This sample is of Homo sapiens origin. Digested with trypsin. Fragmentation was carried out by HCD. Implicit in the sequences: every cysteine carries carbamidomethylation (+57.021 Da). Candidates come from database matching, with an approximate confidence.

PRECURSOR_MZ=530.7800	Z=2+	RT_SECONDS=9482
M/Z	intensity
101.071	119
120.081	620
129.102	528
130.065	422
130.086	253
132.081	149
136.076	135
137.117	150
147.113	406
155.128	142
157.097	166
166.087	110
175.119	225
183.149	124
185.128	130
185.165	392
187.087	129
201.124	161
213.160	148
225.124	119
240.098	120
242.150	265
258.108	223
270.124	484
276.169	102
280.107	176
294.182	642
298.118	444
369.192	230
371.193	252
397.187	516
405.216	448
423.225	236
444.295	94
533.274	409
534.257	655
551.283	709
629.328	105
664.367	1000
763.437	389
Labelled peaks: {"imm(Q)": 101.071, "imm(F)": 120.081, "y1-H2O": 129.102, "y1-NH3": 130.086, "y1": 147.113, "int(VI-CO)": 185.165, "int(VI)": 213.160, "int(QE-H2O)": 240.098, "int(IQ)": 242.150, "int(QE)": 258.108, "a2": 270.124, "y2-H2O": 276.169, "b2-H2O": 280.107, "y2": 294.182, "b2": 298.118, "a3": 369.192, "int(IQE)": 371.193, "b3": 397.187, "y3-H2O": 405.216, "y3": 423.225, "y4-H2O": 533.274, "y4-NH3": 534.257, "y4": 551.283, "y5": 664.367, "y6": 763.437}
Suggested sequence: (-17.03)-QWVIQEFK
P(correct): 90%
PTMs: cyclisation to pyroglutamate on the N-terminus
Formula: C52H73N11O13
Explained intensity: 81%
Bonds covered: 6 of 7
Source protein: Protein farnesyltransferase/geranylgeranyltransferase type-1 subunit alpha (FNTA, P49354)
Species: Homo sapiens
Measured neutral mass: 1059.545 Da
Order not fixed by the main ion series: Q1-W2